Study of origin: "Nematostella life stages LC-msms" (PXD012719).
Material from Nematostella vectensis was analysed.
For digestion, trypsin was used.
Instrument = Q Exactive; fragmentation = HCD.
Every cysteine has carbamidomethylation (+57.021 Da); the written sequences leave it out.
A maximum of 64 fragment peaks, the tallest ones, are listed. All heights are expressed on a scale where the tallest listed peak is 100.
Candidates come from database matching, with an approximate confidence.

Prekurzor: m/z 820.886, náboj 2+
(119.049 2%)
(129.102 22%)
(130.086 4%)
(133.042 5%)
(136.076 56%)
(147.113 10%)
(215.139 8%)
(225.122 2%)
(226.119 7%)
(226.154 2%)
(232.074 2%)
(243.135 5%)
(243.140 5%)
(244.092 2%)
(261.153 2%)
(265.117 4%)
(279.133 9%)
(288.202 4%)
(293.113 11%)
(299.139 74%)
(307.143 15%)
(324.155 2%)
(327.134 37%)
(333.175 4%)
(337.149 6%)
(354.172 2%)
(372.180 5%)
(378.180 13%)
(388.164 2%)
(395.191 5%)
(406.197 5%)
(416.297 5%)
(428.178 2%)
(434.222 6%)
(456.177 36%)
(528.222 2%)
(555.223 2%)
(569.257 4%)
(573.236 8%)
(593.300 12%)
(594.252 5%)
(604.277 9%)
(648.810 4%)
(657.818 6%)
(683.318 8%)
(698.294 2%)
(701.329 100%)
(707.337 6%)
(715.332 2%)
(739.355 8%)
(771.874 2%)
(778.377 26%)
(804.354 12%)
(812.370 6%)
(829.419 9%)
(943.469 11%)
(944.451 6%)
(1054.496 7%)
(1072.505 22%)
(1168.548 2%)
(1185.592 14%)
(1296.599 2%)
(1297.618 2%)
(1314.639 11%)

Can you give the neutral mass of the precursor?
1639.757 Da = 2 × (m/z − 1.00728).

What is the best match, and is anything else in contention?
YYEIENKPPEACK
Chance of being right: 99%
Not ruled out: none

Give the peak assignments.
129.102: y1-H2O
130.086: y1-NH3
133.042: imm. C(cam)
136.076: imm. Y
147.113: y1
215.139: EI-CO internal
225.122: EI-H2O internal
226.154: KP internal
232.074: AC internal
243.135: EI internal
244.092: EN internal
265.117: YE-CO internal
293.113: YE internal
299.139: a2
307.143: y2
324.155: PPE internal
327.134: b2
378.180: y3
395.191: PPEA internal
406.197: YEI internal
428.178: a3
456.177: b3
555.223: PPEAC internal
569.257: b4
593.300: y10²⁺
604.277: y5
648.810: y11-H2O²⁺
657.818: y11²⁺
683.318: y6-H2O
698.294: b5
701.329: y6
739.355: y12²⁺
812.370: p-NH3²⁺
829.419: y7
943.469: y8
1054.496: y9-H2O
1072.505: y9
1168.548: y10-NH3
1185.592: y10
1297.618: y11-NH3
1314.639: y11

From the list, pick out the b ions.
b2, b3, b4 and b5.